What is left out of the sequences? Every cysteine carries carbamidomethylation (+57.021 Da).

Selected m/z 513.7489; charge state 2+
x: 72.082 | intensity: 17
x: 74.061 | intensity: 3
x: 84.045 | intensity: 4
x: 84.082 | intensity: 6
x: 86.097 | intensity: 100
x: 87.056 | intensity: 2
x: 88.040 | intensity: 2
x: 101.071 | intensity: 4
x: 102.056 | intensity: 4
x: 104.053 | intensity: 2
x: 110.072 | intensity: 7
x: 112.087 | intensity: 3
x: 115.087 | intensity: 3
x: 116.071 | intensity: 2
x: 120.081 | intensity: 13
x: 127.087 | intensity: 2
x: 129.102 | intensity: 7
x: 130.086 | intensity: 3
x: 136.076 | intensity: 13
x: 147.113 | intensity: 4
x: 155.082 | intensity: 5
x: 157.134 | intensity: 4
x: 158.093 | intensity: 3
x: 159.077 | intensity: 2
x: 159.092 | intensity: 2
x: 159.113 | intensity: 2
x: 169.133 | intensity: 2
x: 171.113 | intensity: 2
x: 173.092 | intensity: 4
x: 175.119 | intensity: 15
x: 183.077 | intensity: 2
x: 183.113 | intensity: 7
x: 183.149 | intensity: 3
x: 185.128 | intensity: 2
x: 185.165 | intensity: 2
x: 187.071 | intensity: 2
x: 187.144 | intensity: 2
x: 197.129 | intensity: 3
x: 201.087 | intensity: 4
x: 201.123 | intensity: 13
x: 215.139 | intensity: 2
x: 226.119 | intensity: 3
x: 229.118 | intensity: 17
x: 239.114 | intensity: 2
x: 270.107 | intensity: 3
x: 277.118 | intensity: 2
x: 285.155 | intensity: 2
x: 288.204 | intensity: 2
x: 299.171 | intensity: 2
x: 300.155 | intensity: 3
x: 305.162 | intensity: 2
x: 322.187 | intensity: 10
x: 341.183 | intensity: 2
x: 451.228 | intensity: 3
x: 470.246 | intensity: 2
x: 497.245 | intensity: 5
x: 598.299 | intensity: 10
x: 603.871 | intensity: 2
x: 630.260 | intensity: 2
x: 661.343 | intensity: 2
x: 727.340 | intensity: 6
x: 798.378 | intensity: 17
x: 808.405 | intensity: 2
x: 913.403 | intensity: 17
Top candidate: IDAEFEFR - very strong
Chemical formula: C47H67N11O15
Theoretical neutral mass: 1025.4818 Da
Precursor error: +1.4 ppm
Bonds covered: 7 of 7
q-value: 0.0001
Source protein: SnoaL-like domain-containing protein (MXAN_7348, Q1CVW7)
Position in protein: 95-102
Organism: Myxococcus xanthus
Neutral mass: 1025.483 Da
Order not shown by the fragments: none
Labelled peaks:
84.045: E-H2O immonium
86.097: L/I immonium
88.040: D immonium
102.056: E immonium
112.087: R-NH3 immonium
120.081: F immonium
158.093: y1-NH3+
159.077: internal DA-CO
173.092: internal AE-CO
175.119: y1+
183.077: internal AE-H2O
187.071: internal DA
201.087: internal AE
201.123: a2+
229.118: b2+
277.118: internal EF
300.155: b3+
305.162: y2-NH3+
322.187: y2+
451.228: y3+
598.299: y4+
727.340: y5+
798.378: y6+
913.403: y7+

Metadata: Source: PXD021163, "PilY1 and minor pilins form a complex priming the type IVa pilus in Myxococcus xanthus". Biological source: Myxococcus xanthus DK 1622. The sample: strain: DK1622 derivative. The protease used was trypsin. These spectra were measured on Q Exactive.